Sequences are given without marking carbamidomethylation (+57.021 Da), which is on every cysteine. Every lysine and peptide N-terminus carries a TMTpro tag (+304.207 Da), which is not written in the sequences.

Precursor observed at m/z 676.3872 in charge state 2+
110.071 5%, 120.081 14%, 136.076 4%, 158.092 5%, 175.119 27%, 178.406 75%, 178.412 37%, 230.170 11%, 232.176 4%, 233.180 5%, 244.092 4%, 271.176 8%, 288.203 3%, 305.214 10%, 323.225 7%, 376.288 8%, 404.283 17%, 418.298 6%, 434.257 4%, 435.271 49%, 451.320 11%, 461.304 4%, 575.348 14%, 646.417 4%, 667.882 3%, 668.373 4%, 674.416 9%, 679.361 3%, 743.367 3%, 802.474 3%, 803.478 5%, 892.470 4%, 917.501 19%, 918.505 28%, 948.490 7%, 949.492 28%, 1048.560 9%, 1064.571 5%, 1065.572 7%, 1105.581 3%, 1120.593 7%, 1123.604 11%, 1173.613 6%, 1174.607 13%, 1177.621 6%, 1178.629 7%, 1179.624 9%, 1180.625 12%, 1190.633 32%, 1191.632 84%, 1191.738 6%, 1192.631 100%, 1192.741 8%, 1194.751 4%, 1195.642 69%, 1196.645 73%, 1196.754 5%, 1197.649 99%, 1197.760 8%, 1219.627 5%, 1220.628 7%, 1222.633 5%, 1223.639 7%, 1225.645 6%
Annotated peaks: 120.081 [imm(F)]; 158.092 [y1-NH3]; 175.119 [y1]; 271.176 [y2-NH3]; 288.203 [y2]; 305.214 [tag ion]; 376.288 [a1]; 404.283 [b1]; 435.271 [y3]; 461.304 [b2]; 575.348 [b3]; 646.417 [a4]; 674.416 [b4]; 802.474 [b5]; 917.501 [b6]; 948.490 [y8]; 1064.571 [b7]
Proposed peptide: VGNVQDFLR [very high]
PTMs: only the fixed ones | Formula: C54[13C]7H99N15[15N]2O17 | Calculated monoisotopic mass: 1350.7580 Da | Mass error: +1.3 ppm | Matched intensity: 19% | Cleavages seen: 8 of 8 | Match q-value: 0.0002 | Protein match: NudC domain-containing protein 3 (NUDCD3, Q8IVD9) | Organism: Homo sapiens | Precursor neutral mass: 1350.760 Da | Termini: one end was not made by the enzyme | Stretches of unproven order: none

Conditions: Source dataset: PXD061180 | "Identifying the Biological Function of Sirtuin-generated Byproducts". organism=Homo sapiens. Conditions of this sample: strain: HCT116; material: cell lysate; extract: soluble fraction after 48-58 °C heat gradient; multiplexed treatments: water control, O-acetyl-ADP-ribose, ADP-ribose, nicotinamide, NAD, AMP (1 mM each). The peptides come from proteins digested with trypsin. Run on Orbitrap Fusion Lumos, fragmented with HCD.